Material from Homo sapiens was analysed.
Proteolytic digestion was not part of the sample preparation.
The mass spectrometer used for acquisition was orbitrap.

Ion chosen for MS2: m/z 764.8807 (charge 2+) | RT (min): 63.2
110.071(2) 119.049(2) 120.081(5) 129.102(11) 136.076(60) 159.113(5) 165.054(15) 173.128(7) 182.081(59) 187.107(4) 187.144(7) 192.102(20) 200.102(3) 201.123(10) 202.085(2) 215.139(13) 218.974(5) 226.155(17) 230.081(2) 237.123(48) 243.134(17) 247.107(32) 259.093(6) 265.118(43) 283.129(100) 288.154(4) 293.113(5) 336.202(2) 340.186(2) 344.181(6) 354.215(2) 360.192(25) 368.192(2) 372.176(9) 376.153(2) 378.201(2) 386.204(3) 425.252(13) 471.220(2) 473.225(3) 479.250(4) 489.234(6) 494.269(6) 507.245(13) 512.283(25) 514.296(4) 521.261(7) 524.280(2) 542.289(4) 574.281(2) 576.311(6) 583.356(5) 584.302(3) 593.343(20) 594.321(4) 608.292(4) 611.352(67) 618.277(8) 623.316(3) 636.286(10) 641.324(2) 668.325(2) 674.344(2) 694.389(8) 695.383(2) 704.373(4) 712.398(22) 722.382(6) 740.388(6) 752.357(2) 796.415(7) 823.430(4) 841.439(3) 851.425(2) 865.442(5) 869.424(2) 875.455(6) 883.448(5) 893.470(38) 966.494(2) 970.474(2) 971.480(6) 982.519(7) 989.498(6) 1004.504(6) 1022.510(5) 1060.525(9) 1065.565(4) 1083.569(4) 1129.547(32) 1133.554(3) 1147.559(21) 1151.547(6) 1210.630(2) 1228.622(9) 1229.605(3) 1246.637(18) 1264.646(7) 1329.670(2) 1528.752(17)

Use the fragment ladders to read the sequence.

Charge 2+ and m/z 764.8807 put the neutral mass of the precursor at 1527.747 Da.

From a start of water plus a proton (19.018), the y ions read from the C-terminal end:
y1 182.081: +163.063 = Y
y2 283.129: +101.048 = T
y ion 668.325: +385.196 = an unassigned stretch
y ion 796.415: +128.090 = K
y ion 893.470: +97.055 = P
y ion 1022.510: +129.040 = E
y ion 1151.547: +129.037 = E
y ion 1264.646: +113.099 = L/I
Taking the last y ion from MH+ leaves 264.11 = a gap (could be T + Y, in either order)

b series, read from the N-terminus, beginning at a proton (1.007):
b2 265.118: +264.111 = a gap (could be T + Y, in either order)
b3 378.201: +113.083 = L/I
b4 507.245: +129.044 = E
b5 636.286: +129.041 = E
b ion 989.498: +353.212 = an unassigned stretch
b ion 1060.525: +71.027 = A
b ion 1147.559: +87.034 = S
b ion 1246.637: +99.078 = V
MH+ - H2O - last b ion: 264.11 = a gap (could be T + Y, in either order)

Joining the ladders at b 989.498 and y 668.325: 128.06 = Q

These singly charged ions give only part of the sequence: (264.111 Da)LEEPKQASVTY. L stands for leucine or isoleucine, which have the same mass.

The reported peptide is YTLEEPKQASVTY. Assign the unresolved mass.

The gap of 264.111 is YT, calculated 264.111.
Whole peptide: calculated 1527.746 Da, measured 1527.747.

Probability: 0.99
Labelled peaks: 136.076 imm(Y) | 159.113 int(SV-CO) | 173.128 int(VT-CO) | 182.081 y1 | 187.107 int(SV) | 187.144 int(TL-CO) | 200.102 int(QA) | 201.123 int(VT) | 215.139 int(TL) | 226.155 int(PK) | 237.123 a2 | 243.134 int(LE) | 247.107 b2-H2O | 259.093 int(EE) | 265.118 b2 | 283.129 y2 | 288.154 int(SVT) | 344.181 int(TLE) | 354.215 int(PKQ) | 360.192 b3-H2O | 372.176 int(LEE) | 378.201 b3 | 386.204 int(QASV) | 425.252 int(PKQA) | 473.225 int(TLEE) | 479.250 a4 | 489.234 b4-H2O | 507.245 b4 | 512.283 int(PKQAS) | 574.281 b10(2+) | 608.292 a5 | 611.352 int(PKQASV) | 618.277 b5-H2O | 636.286 b5 | 668.325 y6 | 674.344 b12(2+) | 796.415 y7 | 875.455 y8-H2O | 893.470 y8 | 971.480 b8-H2O | 989.498 b8 | 1004.504 y9-H2O | 1022.510 y9 | 1060.525 b9 | 1129.547 b10-H2O | 1133.554 y10-H2O | 1147.559 b10 | 1151.547 y10 | 1228.622 b11-H2O | 1229.605 b11-NH3 | 1246.637 b11 | 1264.646 y11 | 1329.670 b12-H2O | 1528.752 parent